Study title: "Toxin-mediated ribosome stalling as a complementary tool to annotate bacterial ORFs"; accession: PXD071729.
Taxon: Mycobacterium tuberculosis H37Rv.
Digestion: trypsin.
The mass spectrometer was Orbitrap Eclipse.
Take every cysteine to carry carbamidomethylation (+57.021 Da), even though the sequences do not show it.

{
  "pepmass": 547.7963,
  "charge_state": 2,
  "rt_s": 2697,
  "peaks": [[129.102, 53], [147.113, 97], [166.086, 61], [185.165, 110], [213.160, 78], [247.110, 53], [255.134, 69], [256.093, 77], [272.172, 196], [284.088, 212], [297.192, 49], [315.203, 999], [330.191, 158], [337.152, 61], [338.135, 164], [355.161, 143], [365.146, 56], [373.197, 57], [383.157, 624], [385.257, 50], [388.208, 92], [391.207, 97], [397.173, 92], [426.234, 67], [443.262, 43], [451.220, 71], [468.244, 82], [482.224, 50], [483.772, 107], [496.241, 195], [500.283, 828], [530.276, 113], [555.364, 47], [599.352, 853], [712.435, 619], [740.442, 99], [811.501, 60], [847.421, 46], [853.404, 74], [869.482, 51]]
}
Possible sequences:
- N[Ammonia-loss]GEVLVGQPAK | leaning
Peak annotations:
y1-H2O	129.102
y1	147.113
int. VL-CO	185.165
int. VL	213.160
a3	256.093
b3	284.088
y3-H2O	297.192
y3	315.203
a4	355.161
b4-H2O	365.146
b4	383.157
y4-NH3	426.234
y4	443.262
a5	468.244
b5	496.241
y5	500.283
y6	599.352
y7	712.435
y8	811.501